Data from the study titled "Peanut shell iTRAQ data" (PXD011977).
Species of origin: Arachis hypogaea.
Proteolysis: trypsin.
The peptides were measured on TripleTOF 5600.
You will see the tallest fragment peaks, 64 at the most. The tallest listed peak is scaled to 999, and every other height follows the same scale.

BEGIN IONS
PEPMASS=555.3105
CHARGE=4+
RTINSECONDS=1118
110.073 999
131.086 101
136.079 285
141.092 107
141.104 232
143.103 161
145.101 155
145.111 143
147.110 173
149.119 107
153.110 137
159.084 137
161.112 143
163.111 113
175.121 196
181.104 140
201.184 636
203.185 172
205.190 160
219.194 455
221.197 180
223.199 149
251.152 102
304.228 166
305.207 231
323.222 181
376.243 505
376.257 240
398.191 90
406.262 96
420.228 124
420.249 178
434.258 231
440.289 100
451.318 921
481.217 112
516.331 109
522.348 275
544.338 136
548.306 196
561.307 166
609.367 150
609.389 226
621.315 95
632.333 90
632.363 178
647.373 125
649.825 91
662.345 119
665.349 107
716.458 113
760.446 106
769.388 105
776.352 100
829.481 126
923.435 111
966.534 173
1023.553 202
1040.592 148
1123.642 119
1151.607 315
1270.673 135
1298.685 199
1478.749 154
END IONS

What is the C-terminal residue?
It is lysine (K).

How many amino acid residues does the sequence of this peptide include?
16 residues long.

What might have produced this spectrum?
(+304.21)-APAIGDHGQFPTLSAK(+304.21)
Reliability: 0.99

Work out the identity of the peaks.
H immonium	110.073
b1	376.243
y1	451.318
y2	522.348
b3	544.338
y3	609.389
b6	829.481
b7	966.534
b8	1023.553
b9	1151.607
b10	1298.685
b12-H2O	1478.749

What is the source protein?
Hyaluronan/mRNA-binding protein domain-containing protein (Ahy_A09g041712, A0A445BDJ1), residues 353 to 368.

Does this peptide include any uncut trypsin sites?
No.